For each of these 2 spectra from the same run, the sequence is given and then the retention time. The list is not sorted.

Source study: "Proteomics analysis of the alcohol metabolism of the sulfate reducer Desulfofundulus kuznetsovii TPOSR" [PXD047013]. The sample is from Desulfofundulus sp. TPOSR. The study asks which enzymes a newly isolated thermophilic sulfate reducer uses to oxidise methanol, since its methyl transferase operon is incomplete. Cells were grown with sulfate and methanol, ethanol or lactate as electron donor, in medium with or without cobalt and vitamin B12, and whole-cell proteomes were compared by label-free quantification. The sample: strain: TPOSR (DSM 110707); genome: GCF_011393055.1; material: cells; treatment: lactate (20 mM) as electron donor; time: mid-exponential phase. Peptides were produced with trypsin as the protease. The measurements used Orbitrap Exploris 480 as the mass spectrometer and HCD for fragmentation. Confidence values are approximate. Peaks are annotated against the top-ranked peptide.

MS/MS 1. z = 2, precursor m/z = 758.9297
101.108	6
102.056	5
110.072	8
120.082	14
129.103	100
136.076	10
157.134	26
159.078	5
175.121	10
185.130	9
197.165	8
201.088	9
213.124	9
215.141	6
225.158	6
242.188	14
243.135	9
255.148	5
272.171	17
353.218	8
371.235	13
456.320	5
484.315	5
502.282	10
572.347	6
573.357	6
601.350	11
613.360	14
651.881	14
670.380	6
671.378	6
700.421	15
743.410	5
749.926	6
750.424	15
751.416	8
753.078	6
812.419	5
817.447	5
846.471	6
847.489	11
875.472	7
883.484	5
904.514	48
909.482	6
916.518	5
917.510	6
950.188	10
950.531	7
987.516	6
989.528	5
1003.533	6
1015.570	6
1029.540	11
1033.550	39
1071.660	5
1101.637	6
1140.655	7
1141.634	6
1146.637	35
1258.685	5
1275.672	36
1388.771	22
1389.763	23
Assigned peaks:
  101.11 a1
  102.06 immonium E
  120.08 immonium F
  175.12 y1
  215.14 int(LE-CO)
  225.16 b2-NH3
  242.19 b2
  243.14 int(LE)
  255.15 y2-NH3
  272.17 y2
  353.22 b3-H2O
  371.24 b3
  456.32 a4
  484.32 b4
  502.28 y4
  601.35 y5
  613.36 b5
  670.38 b6
  700.42 y6
  749.93 prec-H2O^2
  750.42 prec-NH3^2
  817.45 b7
  847.49 y7
  904.51 y8
  916.52 b8
  1015.57 b9
  1033.55 y9
  1146.64 b10
  1275.67 y11
  1388.77 y12
  1389.76 y12 iso1
Call: KLELEGFVVMVPR - 90%
tR = 37.1 min

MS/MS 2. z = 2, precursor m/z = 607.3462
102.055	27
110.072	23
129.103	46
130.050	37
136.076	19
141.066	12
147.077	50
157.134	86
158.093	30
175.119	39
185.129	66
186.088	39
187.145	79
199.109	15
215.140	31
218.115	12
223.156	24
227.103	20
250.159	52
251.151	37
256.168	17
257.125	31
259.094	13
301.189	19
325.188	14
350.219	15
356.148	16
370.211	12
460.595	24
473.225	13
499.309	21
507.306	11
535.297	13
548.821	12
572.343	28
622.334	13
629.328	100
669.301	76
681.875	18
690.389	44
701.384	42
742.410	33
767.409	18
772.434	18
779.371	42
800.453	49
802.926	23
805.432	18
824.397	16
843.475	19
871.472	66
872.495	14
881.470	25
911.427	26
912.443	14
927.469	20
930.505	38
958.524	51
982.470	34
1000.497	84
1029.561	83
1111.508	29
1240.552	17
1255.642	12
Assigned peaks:
  102.06 immonium E
  129.10 y1-H2O
  157.13 a2
  185.13 b2
  256.17 b3
  301.19 y3
  325.19 b4-H2O
  572.34 y6
  701.38 y7
  800.45 y8
  958.52 y10
  1029.56 y11
Call: AIASAVEGTLGPK - 99%
Likely also present: NAALLPEEASSDDFKGR, charge 3, m/z 607.30; its peaks: y1 175.12, b2 186.09, b3 257.13, b4 370.21, y4 507.31, y5 622.33, y7 824.40, y8 911.43, y10 1111.51, y11 1240.55
tR = 22.8 min